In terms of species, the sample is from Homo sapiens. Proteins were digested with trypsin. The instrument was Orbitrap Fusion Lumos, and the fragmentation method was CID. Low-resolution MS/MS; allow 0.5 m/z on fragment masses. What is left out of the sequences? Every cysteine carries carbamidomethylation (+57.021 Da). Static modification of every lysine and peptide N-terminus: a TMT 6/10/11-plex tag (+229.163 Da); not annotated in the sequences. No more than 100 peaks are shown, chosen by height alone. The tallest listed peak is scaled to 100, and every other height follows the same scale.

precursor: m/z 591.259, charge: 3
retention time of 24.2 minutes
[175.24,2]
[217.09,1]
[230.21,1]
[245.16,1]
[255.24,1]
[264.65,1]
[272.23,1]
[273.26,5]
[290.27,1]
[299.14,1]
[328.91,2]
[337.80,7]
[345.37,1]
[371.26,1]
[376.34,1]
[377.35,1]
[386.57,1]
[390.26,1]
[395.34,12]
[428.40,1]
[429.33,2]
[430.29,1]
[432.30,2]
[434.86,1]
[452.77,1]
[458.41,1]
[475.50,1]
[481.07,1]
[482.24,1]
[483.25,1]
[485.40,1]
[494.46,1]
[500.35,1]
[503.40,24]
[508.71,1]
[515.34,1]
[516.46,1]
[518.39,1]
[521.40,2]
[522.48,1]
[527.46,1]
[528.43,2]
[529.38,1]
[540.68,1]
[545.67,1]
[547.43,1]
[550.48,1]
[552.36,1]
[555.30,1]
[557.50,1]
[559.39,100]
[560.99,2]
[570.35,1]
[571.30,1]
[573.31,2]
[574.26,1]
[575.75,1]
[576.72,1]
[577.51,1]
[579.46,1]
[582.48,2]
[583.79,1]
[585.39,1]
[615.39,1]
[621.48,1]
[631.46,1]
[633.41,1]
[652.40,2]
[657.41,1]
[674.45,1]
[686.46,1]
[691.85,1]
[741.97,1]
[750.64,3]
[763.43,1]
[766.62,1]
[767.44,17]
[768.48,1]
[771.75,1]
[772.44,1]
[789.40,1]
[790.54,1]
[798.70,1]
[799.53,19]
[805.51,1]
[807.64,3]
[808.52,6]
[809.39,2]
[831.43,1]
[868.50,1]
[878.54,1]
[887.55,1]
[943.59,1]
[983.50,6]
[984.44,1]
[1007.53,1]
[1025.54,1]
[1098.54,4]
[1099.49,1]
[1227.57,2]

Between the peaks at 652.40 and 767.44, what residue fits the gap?
Spacing 115.04 -> aspartate (D), residue mass 115.03.

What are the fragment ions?
337.80 = y5++ | 395.34 = y6++ | 521.40 = b2 | 652.40 = b3 | 767.44 = b4 | 983.50 = b6 | 1098.54 = b7 | 799.53 = b11++ | 503.40 = y8++ or b2-H2O | 522.48 = b2 isotope | 768.48 = b4 isotope | 984.44 = b6 isotope | 1099.49 = b7 isotope

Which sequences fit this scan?
#1 CMMDTDDEVRDR (99%)

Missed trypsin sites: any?
Missed cleavage count: 1; located after R10.

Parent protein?
Coatomer subunit gamma-2 (COPG2, Q9UBF2), residues 516 to 527.

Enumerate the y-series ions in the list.
y5 and y6.